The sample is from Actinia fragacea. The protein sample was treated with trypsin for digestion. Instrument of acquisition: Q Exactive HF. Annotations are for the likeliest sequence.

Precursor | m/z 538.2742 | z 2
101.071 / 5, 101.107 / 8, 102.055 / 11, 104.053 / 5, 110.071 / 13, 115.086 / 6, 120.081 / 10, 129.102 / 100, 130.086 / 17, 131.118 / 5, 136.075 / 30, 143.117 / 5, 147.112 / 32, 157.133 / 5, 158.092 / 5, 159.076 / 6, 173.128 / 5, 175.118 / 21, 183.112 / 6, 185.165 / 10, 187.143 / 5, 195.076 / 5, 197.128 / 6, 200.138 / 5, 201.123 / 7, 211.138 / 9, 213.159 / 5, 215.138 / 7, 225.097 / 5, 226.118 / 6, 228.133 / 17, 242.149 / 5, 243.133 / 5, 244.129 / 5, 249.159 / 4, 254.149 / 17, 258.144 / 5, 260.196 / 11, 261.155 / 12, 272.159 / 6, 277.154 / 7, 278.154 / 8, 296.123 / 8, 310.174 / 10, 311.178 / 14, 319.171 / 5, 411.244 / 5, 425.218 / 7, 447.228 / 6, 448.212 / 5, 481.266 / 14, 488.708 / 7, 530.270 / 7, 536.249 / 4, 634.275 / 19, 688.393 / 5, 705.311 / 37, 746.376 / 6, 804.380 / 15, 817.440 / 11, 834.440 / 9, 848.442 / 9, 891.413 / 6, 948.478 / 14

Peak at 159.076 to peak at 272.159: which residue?
It works out to 113.083, which fits leucine or isoleucine (L/I) (residue mass 113.084).

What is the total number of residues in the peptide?
11 residues long.

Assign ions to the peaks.
175.118 = y1; 319.171 = y3; 448.212 = y4; 634.275 = y6; 705.311 = y7; 804.380 = y8; 159.076 = b2; 272.159 = b3; 158.092 = y1-NH3; 254.149 = b3-H2O; 102.055 = E immonium

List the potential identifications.
ASLVAGEESGR
Confidence in the match: 0.99